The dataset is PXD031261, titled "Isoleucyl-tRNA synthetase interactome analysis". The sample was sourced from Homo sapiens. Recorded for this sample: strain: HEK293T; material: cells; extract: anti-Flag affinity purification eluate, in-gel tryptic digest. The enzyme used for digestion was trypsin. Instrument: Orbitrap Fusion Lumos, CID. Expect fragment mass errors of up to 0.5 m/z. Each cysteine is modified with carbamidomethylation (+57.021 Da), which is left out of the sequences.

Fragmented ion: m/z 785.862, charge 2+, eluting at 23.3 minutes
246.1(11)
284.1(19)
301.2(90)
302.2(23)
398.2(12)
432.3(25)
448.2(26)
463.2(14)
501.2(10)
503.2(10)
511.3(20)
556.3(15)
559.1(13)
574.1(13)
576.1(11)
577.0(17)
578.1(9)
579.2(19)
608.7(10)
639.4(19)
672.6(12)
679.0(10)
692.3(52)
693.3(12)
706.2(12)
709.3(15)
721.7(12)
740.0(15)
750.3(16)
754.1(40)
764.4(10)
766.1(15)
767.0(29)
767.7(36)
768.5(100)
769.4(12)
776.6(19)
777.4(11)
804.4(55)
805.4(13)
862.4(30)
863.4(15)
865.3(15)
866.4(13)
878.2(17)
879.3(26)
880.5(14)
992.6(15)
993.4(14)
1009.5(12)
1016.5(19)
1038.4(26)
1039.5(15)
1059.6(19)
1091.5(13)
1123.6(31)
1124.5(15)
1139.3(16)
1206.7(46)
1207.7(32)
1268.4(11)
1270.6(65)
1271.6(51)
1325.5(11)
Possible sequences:
1. YHFNM[+15.9949]GLLM[+15.9949]GEAR (confidence 99%)
Molecular formula: C68H103N19O20S2
Intensity explained: 38%
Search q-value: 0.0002
Source protein: Glutamine--tRNA ligase (QARS1, P47897)
Protein positions: 142-154
Species: Homo sapiens
Marked peaks:
b2: 301.2
y11: 1270.6
y6: 692.3
y11 iso1: 1271.6
y10: 1123.6
y8: 862.4
b3: 448.2
b7: 879.3
y4: 432.3
y5: 579.2
y8 iso1: 863.4
b8: 992.6
b5: 709.3
y10 iso1: 1124.5
b7 iso1: 880.5
y6 iso1: 693.3
y9: 1009.5
y2: 246.1
b11: 1325.5